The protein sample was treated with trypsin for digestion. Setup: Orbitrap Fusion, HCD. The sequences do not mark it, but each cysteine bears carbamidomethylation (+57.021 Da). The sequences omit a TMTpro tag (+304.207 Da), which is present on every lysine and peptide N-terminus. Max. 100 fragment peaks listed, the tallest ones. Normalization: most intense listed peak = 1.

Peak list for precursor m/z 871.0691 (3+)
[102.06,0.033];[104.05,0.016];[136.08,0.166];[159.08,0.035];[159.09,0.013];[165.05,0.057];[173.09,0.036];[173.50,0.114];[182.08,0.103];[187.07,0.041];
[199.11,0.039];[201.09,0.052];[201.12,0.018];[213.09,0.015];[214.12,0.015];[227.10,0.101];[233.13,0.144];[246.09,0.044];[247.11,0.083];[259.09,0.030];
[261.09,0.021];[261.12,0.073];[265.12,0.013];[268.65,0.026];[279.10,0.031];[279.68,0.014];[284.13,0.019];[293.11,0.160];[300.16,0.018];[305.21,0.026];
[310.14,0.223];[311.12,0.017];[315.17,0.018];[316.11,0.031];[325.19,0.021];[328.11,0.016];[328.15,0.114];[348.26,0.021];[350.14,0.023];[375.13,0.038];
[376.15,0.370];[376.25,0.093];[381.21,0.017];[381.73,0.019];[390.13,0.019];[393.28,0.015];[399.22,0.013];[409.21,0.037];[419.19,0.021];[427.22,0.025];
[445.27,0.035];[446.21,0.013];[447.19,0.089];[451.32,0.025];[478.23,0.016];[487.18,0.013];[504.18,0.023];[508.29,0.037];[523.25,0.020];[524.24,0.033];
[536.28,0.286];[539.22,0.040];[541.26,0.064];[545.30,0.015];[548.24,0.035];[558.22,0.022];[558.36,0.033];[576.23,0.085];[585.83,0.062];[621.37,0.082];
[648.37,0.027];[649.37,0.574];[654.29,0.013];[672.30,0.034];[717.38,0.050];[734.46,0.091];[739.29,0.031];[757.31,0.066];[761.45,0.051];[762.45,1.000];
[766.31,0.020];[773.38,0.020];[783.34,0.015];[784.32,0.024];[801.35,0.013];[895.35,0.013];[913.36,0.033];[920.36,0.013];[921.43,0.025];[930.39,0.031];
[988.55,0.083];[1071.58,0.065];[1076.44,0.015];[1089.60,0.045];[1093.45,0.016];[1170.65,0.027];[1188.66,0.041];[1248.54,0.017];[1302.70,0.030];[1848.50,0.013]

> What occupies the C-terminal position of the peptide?
Y (tyrosine).

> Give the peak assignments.
182.08 = y1 +Y, 311.12 = y2 +E, 757.31 = y6, 376.25 = b1 +A, 536.28 = b2 +C, 649.37 = b3 +L, 762.45 = b4 +L, 988.55 = b6 +PE, 1089.60 = b7 +T, 1188.66 = b8 +V, 1302.70 = b9 +N, 293.11 = y2-H2O, 739.29 = y6-H2O, 1071.58 = b7-H2O, 1170.65 = b8-H2O, 348.26 = a1, 508.29 = a2, 621.37 = a3, 734.46 = a4, 159.08 = internal DA-CO, 173.09 = internal AE-CO, 187.07 = internal DA, 199.11 = internal PE-CO, 201.09 = internal AE, 201.12 = internal TV, 214.12 = internal VN, 227.10 = internal PE, 233.13 = internal YP-CO, 246.09 = internal NM, 259.09 = internal EE, 261.09 = internal ME, 261.12 = internal YP, 279.10 = internal YD, 310.14 = internal PET-H2O, 315.17 = internal TVN, 316.11 = internal DAE, 328.15 = internal PET, 350.14 = internal YDA, 375.13 = internal NME, 376.15 = internal PYD, 390.13 = internal MEE, 427.22 = internal PETV, 446.21 = internal TVNM, 447.19 = internal PYDA, 504.18 = internal NMEE, 539.22 = internal YPYD, 541.26 = internal PETVN, 576.23 = internal PYDAE, 672.30 = internal PETVNM, 102.06 = Imm-E, 104.05 = Imm-M, 136.08 = Imm-Y, 305.21 = tag ion

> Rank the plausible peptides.
ACLLPETVNMEEYPYDAEY
Match confidence: 99%
Other contenders: n/a